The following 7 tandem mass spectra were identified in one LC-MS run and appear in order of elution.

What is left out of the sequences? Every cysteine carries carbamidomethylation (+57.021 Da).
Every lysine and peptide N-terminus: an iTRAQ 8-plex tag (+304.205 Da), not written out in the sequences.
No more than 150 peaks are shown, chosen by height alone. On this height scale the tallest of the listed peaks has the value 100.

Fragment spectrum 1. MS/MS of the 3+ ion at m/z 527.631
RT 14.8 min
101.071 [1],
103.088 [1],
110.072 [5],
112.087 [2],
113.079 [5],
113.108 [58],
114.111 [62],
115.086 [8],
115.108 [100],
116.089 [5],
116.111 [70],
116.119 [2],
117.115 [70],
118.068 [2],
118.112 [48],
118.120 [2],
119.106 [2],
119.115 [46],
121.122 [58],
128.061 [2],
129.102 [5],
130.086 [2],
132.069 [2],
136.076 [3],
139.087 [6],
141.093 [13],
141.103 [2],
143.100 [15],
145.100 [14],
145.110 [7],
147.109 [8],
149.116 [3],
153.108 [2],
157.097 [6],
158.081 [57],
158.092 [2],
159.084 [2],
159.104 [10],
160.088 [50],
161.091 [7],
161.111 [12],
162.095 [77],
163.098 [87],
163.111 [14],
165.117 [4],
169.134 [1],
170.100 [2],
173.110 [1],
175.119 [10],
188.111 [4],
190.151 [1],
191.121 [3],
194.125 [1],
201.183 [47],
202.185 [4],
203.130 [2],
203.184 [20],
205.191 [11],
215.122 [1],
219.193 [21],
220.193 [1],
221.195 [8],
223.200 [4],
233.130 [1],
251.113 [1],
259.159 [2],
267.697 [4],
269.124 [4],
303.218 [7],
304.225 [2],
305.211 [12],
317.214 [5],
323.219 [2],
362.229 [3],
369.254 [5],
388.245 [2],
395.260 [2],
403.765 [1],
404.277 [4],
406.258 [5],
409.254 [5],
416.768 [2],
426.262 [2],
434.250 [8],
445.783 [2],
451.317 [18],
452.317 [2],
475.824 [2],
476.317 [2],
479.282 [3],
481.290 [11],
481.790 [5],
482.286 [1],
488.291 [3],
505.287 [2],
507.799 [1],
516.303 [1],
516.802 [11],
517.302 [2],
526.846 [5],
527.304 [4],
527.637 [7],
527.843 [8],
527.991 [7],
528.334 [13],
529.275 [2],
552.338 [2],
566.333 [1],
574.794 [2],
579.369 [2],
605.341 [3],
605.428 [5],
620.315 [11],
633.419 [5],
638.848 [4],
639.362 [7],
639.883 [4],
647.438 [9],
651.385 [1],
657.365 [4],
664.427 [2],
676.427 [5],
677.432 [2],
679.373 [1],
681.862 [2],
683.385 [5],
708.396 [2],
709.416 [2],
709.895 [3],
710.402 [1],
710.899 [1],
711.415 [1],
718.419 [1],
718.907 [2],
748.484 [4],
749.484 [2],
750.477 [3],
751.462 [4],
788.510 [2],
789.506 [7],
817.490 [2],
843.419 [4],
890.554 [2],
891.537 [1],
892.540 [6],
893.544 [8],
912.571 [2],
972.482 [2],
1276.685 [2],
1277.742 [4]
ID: EADERPAGK
Conf.: 0.90
Next best: none in contention
Chemical formula: C53[13C]14H113N19[15N]2O22
Fragment annotation: R-NH3 immonium at 112.087; reporter ion at 113.108; reporter ion at 114.111; reporter ion at 115.108; reporter ion at 116.111; reporter ion at 116.119; reporter ion at 117.115; reporter ion at 118.112; reporter ion at 118.120; reporter ion at 119.106; reporter ion at 119.115; reporter ion at 121.122; whole tag at 305.211; a1 at 406.258; y5++ at 416.768; b1 at 434.250; y1 at 451.317; y1 isotope at 452.317; y6++ at 481.290; y6++ isotope at 481.790; b2 at 505.287; y3 at 579.369; b3 at 620.315; y4 at 676.427; y4 isotope at 677.432

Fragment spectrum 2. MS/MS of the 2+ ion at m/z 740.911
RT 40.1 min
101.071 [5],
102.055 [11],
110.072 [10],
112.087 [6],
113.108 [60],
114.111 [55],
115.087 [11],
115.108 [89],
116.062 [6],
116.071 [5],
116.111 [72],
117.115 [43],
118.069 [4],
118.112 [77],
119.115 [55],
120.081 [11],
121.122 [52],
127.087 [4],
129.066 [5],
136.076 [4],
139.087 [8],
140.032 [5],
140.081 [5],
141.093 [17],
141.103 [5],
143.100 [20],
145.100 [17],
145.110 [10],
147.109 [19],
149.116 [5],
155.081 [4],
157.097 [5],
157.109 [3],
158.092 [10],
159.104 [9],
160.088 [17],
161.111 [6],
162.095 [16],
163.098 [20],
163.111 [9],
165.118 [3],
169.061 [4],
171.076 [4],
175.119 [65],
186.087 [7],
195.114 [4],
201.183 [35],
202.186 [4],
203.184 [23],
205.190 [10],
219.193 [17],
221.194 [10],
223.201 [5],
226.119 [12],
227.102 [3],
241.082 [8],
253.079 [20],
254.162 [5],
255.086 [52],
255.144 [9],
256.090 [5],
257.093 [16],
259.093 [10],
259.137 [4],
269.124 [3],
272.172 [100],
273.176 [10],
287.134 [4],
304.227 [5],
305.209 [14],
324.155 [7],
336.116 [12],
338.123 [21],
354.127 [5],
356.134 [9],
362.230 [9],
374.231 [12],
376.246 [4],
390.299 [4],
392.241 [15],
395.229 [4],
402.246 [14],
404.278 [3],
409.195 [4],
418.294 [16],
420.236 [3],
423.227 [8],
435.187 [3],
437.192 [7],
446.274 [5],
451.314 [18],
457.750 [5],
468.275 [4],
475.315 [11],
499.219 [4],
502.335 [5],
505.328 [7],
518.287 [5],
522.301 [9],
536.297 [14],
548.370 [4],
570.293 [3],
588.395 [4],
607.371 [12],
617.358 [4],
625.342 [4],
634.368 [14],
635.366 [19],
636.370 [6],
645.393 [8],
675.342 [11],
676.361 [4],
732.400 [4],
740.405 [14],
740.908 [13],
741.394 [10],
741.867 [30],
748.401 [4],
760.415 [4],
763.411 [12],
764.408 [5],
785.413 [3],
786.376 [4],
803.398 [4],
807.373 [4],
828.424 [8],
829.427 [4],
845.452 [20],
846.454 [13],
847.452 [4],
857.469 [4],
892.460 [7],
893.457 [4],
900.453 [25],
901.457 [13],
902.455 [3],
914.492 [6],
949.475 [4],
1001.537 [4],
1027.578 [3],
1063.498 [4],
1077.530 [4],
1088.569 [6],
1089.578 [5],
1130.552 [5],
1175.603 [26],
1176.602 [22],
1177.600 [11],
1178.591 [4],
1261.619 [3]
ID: SSGVPPEVFTR via the M+1 peak
Conf.: 0.90
Next best: IGLAQYSGDPR (prob. 0.05)
More than one peptide fits the precursor and some of the fragments.
Chemical formula: C59[13C]7H106N17[15N]O20
Fragment annotation (top candidate): E immonium at 102.055; R-NH3 immonium at 112.087; reporter ion at 113.108; reporter ion at 114.111; reporter ion at 115.108; reporter ion at 116.111; reporter ion at 117.115; reporter ion at 118.112; reporter ion at 119.115; reporter ion at 121.122; y1-H2O at 157.109; y1-NH3 at 158.092; y1 at 175.119; y2-NH3 at 259.137; whole tag at 305.209; b1 at 392.241; y3 at 423.227; b3-H2O at 518.287; y4 at 522.301; b3 at 536.297; a4 at 607.371; b4-H2O at 617.358; b4 at 635.366; b4 isotope at 636.370; p++ at 740.405; p++ isotope at 740.908; y6 at 748.401; y7-NH3 at 828.424; y7-NH3 isotope at 829.427; y7 at 845.452; y7 isotope at 846.454; y7 2nd isotope at 847.452; y9 at 1001.537; y10 at 1088.569; y10 isotope at 1089.578

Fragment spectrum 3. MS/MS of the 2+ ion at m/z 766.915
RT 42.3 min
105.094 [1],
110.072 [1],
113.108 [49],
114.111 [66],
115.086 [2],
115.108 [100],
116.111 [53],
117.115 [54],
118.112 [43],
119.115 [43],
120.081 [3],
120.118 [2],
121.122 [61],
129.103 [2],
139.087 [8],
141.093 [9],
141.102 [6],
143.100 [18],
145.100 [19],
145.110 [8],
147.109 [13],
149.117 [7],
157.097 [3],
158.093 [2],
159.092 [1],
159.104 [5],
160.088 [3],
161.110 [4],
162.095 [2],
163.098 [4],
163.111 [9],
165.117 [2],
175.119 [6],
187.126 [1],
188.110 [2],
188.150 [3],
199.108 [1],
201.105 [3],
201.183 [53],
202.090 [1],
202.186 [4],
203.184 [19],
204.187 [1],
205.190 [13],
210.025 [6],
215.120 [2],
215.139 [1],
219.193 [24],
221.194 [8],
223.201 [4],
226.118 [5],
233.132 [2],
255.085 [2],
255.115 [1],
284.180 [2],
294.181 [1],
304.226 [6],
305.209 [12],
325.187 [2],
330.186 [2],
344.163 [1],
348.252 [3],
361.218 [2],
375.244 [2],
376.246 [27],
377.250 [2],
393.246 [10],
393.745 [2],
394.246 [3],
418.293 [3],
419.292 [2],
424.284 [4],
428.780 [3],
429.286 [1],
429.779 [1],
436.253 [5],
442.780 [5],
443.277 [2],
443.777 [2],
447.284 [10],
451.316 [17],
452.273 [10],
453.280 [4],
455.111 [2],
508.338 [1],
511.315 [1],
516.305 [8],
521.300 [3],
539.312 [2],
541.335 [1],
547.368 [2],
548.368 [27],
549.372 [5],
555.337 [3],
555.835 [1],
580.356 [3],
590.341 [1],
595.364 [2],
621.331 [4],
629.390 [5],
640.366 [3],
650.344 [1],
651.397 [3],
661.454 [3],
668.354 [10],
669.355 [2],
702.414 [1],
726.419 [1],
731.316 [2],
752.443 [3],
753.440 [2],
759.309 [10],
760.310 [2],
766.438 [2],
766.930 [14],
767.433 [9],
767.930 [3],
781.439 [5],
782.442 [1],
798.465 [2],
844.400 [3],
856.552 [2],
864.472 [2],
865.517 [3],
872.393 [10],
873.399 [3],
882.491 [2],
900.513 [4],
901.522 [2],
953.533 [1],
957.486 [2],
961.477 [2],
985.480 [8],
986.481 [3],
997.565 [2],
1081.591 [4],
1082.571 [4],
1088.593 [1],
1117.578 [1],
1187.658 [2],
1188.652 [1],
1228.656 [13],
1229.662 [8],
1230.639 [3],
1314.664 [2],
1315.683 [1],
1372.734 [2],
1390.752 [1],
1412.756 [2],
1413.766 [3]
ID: AMNWMSGK
Conf.: 0.90
Next best: none in contention
Chemical formula: C53[13C]14H109N17[15N]2O17S2
Fragment annotation: reporter ion at 113.108; reporter ion at 114.111; reporter ion at 115.108; reporter ion at 116.111; reporter ion at 117.115; reporter ion at 118.112; reporter ion at 119.115; reporter ion at 120.118; reporter ion at 121.122; W immonium at 159.092; whole tag at 305.209; a1 at 348.252; b1 at 376.246; b1 isotope at 377.250; y1 at 451.316; y2 at 508.338; y3 at 595.364; b3 at 621.331; y4 at 726.419

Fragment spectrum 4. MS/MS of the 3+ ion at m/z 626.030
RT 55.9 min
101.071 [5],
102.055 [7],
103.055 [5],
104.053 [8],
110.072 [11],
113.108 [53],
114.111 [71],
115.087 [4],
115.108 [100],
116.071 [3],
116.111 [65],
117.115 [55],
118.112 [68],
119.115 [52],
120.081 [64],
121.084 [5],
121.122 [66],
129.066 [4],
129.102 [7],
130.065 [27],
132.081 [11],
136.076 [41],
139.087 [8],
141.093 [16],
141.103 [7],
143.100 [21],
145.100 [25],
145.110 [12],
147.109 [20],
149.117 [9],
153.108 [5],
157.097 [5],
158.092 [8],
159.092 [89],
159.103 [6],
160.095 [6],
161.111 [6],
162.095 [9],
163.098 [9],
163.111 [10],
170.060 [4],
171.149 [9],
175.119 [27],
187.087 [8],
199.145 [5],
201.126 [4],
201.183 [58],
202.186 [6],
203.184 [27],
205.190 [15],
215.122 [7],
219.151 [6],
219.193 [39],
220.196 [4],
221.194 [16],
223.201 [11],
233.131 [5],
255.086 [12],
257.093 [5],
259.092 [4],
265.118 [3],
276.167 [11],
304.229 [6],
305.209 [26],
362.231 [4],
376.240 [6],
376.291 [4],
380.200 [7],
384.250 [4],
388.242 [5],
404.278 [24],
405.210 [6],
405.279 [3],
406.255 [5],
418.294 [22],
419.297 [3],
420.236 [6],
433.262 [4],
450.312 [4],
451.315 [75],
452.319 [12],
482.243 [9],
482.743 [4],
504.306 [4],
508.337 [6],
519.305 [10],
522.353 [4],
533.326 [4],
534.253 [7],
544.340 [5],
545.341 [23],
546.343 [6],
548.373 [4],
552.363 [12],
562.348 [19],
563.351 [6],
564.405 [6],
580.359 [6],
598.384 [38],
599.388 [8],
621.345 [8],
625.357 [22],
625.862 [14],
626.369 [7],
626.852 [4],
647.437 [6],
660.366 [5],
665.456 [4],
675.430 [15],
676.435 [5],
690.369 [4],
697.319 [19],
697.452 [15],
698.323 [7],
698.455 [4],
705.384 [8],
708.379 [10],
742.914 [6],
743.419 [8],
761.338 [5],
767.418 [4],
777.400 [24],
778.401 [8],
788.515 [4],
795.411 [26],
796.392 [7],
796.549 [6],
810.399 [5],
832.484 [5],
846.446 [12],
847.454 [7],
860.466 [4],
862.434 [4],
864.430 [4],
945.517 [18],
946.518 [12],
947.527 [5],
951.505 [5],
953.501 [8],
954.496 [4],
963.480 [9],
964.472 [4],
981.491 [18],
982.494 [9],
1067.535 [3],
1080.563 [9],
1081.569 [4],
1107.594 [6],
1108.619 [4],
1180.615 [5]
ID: TTNSSWVVVFK
Conf.: 0.99
Next best: none in contention
Chemical formula: C73[13C]14H138N20[15N]2O23
Fragment annotation: reporter ion at 113.108; reporter ion at 114.111; reporter ion at 115.108; reporter ion at 116.111; reporter ion at 117.115; reporter ion at 118.112; reporter ion at 119.115; reporter ion at 121.122; W immonium at 159.092; W immonium isotope at 160.095; whole tag at 305.209; b1 at 406.255; y1 at 451.315; y1 isotope at 452.319; y2 at 598.384; y2 isotope at 599.388; b3 at 621.345; b4-H2O at 690.369; y3 at 697.452; y3 isotope at 698.455; b4 at 708.379; a5 at 767.418; b5-H2O at 777.400; b5-H2O isotope at 778.401; b5 at 795.411; a6 at 953.501; a6 isotope at 954.496; b6-H2O at 963.480; b6-NH3 at 964.472; b6 at 981.491; b6 isotope at 982.494; b7 at 1080.563; b7 isotope at 1081.569

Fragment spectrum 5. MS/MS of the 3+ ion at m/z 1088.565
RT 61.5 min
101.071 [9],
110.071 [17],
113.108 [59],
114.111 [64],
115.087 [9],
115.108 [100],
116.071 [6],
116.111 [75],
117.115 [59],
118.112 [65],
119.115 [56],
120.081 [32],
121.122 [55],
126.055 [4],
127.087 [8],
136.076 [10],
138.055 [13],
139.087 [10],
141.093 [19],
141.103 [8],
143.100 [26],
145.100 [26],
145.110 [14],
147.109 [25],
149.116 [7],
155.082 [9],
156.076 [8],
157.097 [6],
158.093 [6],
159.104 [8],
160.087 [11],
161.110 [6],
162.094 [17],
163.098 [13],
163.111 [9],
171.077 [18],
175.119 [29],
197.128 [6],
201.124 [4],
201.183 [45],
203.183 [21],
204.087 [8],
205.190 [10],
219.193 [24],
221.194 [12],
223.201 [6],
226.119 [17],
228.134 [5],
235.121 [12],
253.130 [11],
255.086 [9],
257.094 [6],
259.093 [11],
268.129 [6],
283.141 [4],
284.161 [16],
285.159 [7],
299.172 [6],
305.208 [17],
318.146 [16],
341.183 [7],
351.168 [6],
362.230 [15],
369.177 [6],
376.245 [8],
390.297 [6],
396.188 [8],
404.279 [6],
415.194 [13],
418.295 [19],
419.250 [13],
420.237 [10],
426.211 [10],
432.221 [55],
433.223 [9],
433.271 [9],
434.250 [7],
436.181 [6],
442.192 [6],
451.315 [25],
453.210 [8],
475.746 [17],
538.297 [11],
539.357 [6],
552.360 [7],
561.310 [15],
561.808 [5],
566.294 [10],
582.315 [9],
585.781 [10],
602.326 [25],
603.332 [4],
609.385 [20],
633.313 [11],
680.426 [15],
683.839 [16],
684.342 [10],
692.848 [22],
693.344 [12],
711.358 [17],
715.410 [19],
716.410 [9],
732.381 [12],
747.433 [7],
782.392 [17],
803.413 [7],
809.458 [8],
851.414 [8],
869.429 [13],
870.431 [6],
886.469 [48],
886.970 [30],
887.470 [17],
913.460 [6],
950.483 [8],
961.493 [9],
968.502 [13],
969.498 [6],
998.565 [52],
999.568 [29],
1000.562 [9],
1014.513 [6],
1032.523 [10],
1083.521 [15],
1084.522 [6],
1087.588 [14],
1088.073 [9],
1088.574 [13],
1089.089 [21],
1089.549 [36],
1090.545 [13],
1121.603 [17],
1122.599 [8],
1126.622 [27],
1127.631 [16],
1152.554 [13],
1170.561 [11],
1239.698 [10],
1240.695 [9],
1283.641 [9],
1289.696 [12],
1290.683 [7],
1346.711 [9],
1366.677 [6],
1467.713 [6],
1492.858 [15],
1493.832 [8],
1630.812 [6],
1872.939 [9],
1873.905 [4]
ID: NYEASVDSLTFSVVTGPAPSQEAGTK
Conf.: 0.99
Next best: none in contention
Chemical formula: C129[13C]14H227N35[15N]2O49
Fragment annotation: Q immonium at 101.071; reporter ion at 113.108; reporter ion at 114.111; reporter ion at 115.108; reporter ion at 116.111; reporter ion at 117.115; reporter ion at 118.112; reporter ion at 119.115; reporter ion at 121.122; Y immonium at 136.076; internal GPA at 226.119; b1 at 419.250; internal PSQE at 442.192; y1 at 451.315; y2 at 552.360; y8++ at 561.310; y8++ isotope at 561.808; b2 at 582.315; y3 at 609.385; y4 at 680.426; b3 at 711.358; b4 at 782.392; y5 at 809.458; b5-H2O at 851.414; b5 at 869.429; b5 isotope at 870.431; b6-H2O at 950.483; b6 at 968.502; b6 isotope at 969.498; b7 at 1083.521; b7 isotope at 1084.522; y8 at 1121.603; y8 isotope at 1122.599; b8-H2O at 1152.554; b8 at 1170.561; b9 at 1283.641; y10 at 1289.696; y11 at 1346.711; b10-H2O at 1366.677

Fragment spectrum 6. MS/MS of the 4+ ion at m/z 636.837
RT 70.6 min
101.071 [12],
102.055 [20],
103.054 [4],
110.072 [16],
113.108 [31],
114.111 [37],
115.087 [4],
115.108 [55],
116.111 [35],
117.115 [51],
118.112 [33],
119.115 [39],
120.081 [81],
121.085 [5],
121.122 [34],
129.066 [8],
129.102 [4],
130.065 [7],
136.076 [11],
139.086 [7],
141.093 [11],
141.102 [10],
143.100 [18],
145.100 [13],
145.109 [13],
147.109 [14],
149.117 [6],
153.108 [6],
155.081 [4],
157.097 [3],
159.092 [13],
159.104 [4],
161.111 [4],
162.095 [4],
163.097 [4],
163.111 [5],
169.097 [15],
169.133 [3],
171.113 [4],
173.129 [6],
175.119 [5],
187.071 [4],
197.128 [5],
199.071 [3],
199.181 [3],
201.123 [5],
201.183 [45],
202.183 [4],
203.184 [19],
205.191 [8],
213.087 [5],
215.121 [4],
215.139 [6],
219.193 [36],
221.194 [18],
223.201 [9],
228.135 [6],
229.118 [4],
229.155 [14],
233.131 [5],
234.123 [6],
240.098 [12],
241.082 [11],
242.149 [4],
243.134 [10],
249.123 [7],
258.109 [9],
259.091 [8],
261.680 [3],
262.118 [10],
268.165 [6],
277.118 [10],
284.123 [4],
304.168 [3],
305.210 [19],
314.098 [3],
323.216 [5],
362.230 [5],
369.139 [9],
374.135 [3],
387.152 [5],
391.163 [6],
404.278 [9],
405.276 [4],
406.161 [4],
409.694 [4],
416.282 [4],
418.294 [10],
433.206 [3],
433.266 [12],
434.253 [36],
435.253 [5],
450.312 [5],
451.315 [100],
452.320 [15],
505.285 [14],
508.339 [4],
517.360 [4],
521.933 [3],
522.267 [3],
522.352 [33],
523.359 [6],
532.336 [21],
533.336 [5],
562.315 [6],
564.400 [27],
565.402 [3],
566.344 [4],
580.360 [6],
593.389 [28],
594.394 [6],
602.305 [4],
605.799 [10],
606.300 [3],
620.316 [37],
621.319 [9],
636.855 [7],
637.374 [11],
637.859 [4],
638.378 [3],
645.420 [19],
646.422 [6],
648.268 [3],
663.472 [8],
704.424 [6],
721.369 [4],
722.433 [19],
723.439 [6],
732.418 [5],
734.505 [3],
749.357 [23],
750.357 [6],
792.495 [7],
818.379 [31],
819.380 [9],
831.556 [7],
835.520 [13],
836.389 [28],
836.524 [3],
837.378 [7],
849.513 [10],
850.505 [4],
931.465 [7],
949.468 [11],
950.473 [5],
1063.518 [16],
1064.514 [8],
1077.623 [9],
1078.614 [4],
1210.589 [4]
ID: EADESLNFEEQILEAAK
Conf.: 0.99
Next best: none in contention
Chemical formula: C97[13C]14H178N26[15N]2O39
Fragment annotation: Q immonium at 101.071; E immonium at 102.055; reporter ion at 113.108; reporter ion at 114.111; reporter ion at 115.108; reporter ion at 116.111; reporter ion at 117.115; reporter ion at 118.112; reporter ion at 119.115; reporter ion at 121.122; y2++ at 261.680; whole tag at 305.210; internal EEQ-H2O at 369.139; internal EEQ at 387.152; internal FEE at 406.161; b1 at 434.253; b1 isotope at 435.253; y1 at 451.315; y1 isotope at 452.320; b2 at 505.285; y2 at 522.352; y2 isotope at 523.359; y3 at 593.389; y3 isotope at 594.394; b3-H2O at 602.305; b3 at 620.316; b3 isotope at 621.319; y4-H2O at 704.424; y4 at 722.433; y4 isotope at 723.439; b4 at 749.357; b4 isotope at 750.357; b5-H2O at 818.379; b5-H2O isotope at 819.380; y5 at 835.520; b5 at 836.389; y5 isotope at 836.524; b6-H2O at 931.465; b6 at 949.468; b6 isotope at 950.473; b7 at 1063.518; b7 isotope at 1064.514; b8 at 1210.589

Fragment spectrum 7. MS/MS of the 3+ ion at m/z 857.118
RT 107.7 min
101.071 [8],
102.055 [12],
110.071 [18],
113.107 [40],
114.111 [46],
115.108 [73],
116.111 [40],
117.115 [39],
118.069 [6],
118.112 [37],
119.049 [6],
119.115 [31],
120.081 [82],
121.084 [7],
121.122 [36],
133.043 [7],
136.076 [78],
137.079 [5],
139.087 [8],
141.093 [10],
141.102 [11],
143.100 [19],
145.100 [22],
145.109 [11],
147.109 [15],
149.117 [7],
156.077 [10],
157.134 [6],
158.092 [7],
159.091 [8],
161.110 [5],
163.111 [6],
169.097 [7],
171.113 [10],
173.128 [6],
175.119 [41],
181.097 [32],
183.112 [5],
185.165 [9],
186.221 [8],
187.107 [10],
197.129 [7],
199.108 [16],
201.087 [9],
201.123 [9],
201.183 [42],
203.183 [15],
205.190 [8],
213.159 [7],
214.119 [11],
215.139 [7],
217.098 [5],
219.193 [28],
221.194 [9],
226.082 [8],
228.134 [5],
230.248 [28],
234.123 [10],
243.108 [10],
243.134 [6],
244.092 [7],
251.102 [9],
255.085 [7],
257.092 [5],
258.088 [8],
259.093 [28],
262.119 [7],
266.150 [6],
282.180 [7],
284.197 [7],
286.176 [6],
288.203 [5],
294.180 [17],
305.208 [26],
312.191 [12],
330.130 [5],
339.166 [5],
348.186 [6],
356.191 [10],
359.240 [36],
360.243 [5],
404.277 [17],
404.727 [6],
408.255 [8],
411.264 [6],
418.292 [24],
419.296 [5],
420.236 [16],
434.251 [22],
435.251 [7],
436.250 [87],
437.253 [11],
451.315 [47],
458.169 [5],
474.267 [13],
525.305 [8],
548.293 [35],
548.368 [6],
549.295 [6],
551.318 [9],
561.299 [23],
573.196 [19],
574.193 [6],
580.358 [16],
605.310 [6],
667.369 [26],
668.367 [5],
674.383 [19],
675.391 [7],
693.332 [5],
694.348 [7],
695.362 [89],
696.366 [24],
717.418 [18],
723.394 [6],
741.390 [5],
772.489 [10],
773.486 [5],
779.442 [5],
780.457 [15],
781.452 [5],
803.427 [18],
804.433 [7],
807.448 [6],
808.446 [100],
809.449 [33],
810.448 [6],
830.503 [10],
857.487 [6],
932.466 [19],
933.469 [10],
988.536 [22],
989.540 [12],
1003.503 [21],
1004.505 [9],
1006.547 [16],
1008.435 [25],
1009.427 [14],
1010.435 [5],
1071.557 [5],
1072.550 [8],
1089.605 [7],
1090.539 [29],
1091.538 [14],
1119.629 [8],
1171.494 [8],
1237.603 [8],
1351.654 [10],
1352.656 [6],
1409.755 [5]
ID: ENFIPTIVNFSAEEISDAIR
Conf.: 0.99
Next best: none in contention
Chemical formula: C108[13C]7H181N28[15N]O37
Fragment annotation: E immonium at 102.055; reporter ion at 113.107; reporter ion at 114.111; reporter ion at 115.108; reporter ion at 116.111; reporter ion at 117.115; reporter ion at 118.112; reporter ion at 119.115; reporter ion at 121.122; y1-NH3 at 158.092; y1 at 175.119; y2 at 288.203; internal IPT-H2O at 294.180; internal IPT at 312.191; internal AEE at 330.130; y3 at 359.240; y3 isotope at 360.243; b1 at 434.251; b1 isotope at 435.251; y4 at 474.267; internal PTIVN at 525.305; b2 at 548.293; b2 isotope at 549.295; y5 at 561.299; a3 at 667.369; a3 isotope at 668.367; y6 at 674.383; y6 isotope at 675.391; b3 at 695.362; b3 isotope at 696.366; a4 at 780.457; y7 at 803.427; y7 isotope at 804.433; b4 at 808.446; b4 isotope at 809.449; b4 2nd isotope at 810.448; y8 at 932.466; y8 isotope at 933.469; b6-H2O at 988.536; b6-H2O isotope at 989.540; y9 at 1003.503; y9 isotope at 1004.505; b6 at 1006.547; y10 at 1090.539; y10 isotope at 1091.538; b7 at 1119.629; y11 at 1237.603; y12 at 1351.654; y12 isotope at 1352.656

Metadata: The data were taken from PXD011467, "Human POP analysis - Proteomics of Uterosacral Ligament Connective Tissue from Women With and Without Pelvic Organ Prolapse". Organism(s): Homo sapiens. Experimental condition: material: uterosacral ligament connective tissue. The digest was prepared with trypsin. The mass spectrometer used for acquisition was Q Exactive.